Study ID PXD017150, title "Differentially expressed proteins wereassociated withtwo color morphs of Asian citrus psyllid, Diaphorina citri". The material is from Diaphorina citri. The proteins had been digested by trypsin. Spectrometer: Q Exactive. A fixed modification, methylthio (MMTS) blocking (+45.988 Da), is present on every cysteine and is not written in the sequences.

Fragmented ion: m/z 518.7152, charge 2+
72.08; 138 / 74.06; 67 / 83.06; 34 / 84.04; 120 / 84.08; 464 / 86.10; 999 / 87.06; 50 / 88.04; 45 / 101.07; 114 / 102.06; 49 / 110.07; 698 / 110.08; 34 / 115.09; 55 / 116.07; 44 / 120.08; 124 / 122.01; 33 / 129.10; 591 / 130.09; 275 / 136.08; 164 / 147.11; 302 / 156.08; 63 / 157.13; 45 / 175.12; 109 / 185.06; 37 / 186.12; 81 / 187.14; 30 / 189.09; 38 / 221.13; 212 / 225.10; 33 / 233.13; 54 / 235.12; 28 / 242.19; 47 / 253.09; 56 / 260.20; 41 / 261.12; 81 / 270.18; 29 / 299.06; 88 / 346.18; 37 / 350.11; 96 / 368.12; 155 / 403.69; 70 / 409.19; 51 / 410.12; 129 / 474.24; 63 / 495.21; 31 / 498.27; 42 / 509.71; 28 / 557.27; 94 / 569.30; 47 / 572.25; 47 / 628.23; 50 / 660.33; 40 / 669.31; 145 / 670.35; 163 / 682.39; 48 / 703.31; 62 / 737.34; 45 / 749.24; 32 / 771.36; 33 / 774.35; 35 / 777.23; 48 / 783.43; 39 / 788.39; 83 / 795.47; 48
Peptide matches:
#1 DDHPYCIK - confident, 99%
Elemental formula: C44H65N11O14S2 | Share of listed intensity explained: 65% | Cleavages seen: 6 of 7 | Species: Diaphorina citri | Residues the ladder does not order: none
Peaks accounted for:
84.08,immonium K-NH3
86.10,immonium L/I
88.04,a1
110.07,immonium H
129.10,y1-H2O
130.09,y1-NH3
136.08,immonium Y
147.11,y1
225.10,int DH-CO
233.13,int PY-CO
235.12,int HP
242.19,y2-H2O
253.09,int DH
260.20,y2
261.12,int PY
350.11,b3-H2O
368.12,b3
403.69,y6(2+)
409.19,y3
410.12,int PYC
509.71,p-H2O(2+)
572.25,y4
628.23,b5
669.31,y5
749.24,a6
777.23,b6